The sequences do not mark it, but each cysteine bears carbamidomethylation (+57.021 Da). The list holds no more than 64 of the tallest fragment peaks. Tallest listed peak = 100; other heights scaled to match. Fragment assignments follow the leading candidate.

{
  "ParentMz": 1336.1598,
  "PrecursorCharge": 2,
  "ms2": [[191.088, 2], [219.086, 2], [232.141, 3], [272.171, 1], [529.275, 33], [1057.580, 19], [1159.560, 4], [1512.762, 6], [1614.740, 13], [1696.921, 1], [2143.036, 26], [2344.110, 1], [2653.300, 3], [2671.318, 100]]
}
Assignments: {"y2": 232.14, "y5": 529.28, "y11": 1159.56, "y15": 1614.74, "b10": 1057.58, "b14": 1512.76, "b20": 2143.04, "precursor": 2671.32}
Candidate: VNLPPAPRPDGPWDLSEVSDPAEGR (confidence 60%)
Neutral mass: 2670.305 Da

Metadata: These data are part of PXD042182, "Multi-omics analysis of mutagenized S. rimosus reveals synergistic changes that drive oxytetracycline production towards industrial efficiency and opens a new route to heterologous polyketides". Sample: Streptomyces rimosus subsp. rimosus. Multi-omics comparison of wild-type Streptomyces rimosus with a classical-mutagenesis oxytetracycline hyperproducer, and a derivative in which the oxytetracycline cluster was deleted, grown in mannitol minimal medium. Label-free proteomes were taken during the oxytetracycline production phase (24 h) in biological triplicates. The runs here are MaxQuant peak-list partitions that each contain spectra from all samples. Recorded for this sample: material: cells. The enzyme used for digestion was trypsin. Data acquired on Q Exactive HF. Where isotope peaks gave a fragment's charge, it was converted to its singly charged m/z.